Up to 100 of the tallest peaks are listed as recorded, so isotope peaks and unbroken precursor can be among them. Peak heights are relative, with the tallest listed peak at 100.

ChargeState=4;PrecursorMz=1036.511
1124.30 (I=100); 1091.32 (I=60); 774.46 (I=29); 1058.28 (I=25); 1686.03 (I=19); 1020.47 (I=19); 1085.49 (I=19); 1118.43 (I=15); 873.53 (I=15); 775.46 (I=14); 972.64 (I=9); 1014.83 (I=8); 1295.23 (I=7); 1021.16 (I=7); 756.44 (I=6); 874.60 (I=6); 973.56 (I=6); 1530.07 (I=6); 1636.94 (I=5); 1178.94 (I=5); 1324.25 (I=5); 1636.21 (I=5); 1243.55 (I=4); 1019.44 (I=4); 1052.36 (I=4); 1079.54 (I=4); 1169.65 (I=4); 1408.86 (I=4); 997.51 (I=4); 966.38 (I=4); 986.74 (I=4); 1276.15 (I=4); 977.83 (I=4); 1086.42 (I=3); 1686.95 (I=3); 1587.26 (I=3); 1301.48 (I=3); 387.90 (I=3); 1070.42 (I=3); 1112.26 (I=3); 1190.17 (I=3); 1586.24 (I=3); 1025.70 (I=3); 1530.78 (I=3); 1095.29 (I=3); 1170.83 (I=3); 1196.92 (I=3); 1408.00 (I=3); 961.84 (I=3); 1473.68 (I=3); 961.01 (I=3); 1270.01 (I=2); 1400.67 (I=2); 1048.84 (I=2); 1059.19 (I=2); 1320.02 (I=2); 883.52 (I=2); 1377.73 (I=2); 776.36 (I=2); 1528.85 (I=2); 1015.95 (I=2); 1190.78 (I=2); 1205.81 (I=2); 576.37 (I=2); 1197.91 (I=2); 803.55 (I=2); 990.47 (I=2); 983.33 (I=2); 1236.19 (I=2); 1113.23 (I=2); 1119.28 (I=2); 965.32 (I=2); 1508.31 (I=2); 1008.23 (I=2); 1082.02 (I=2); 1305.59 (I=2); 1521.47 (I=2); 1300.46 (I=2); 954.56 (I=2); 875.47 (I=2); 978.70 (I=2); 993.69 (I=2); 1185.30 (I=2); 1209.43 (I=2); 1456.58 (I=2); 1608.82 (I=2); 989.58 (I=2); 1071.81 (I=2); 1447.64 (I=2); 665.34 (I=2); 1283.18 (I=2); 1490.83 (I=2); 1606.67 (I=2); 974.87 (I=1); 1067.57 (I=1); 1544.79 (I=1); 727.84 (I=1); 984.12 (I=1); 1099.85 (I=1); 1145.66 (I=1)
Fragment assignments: 774.46 is y8 | 387.90 is y8 2+ | 873.53 is y9 | 972.64 is y10 | 1085.49 is y11 | 1586.24 is b28 2+ | 1058.28 is b28 3+ | 1091.32 is b29 3+ | 1124.30 is b30 3+ | 756.44 is y8-H2O | 1020.47 is b27 3+ or a10 | 775.46 is y8 iso1 | 874.60 is y9 iso1 | 973.56 is y10 iso1 | 1086.42 is y11 iso1
Peptide: ASDMENTLGEKDNAEWKPLLIDENTNEIVVPTGTVGSR, 90%
Elemental formula: C176H284N48O65S; Bond coverage: 4 of 37; Neutral mass: 4142.015 Da; Order taken from the database: A1-E27, P31-R38

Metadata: Organisms in this study: Bathymodiolus thermophilus and Bathymodiolus azoricus. Sample conditions: material: gill tissue. Protease: trypsin. Expect fragment mass errors of up to 0.5 m/z.